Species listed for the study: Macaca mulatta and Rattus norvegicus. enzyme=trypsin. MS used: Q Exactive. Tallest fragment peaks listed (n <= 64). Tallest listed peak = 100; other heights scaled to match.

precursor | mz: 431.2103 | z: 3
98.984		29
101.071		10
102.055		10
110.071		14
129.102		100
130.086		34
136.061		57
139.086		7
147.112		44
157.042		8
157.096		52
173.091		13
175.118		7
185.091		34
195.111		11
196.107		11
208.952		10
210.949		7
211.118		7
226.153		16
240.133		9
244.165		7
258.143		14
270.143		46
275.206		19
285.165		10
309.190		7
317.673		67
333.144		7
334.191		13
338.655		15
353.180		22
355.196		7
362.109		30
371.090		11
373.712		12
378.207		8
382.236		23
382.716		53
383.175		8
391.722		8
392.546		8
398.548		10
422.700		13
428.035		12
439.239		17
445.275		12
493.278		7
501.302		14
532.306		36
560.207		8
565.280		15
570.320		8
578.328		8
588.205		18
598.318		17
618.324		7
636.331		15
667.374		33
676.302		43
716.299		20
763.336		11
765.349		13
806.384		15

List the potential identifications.
ARGPGGS[+79.9663]PSGLQK
Assignment confidence: 99%

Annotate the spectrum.
imm(Q) = 101.071, y1-H2O = 129.102, y1-NH3 = 130.086, y1 = 147.112, b2-NH3 = 211.118, y2-NH3 = 258.143, b3 = 285.165, y8-H3PO4++ = 378.207, prec-H3PO4+++ = 398.548, b5 = 439.239, y4 = 445.275, y5 = 532.306, b7-H3PO4 = 565.280, b10-H3PO4 = 806.384

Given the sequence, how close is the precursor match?
The calculated m/z is 431.2100, so the error is +0.7 ppm.

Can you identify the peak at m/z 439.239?
m/z 439.239 is b5: the first 5 residues (ARGPG), charge 1+.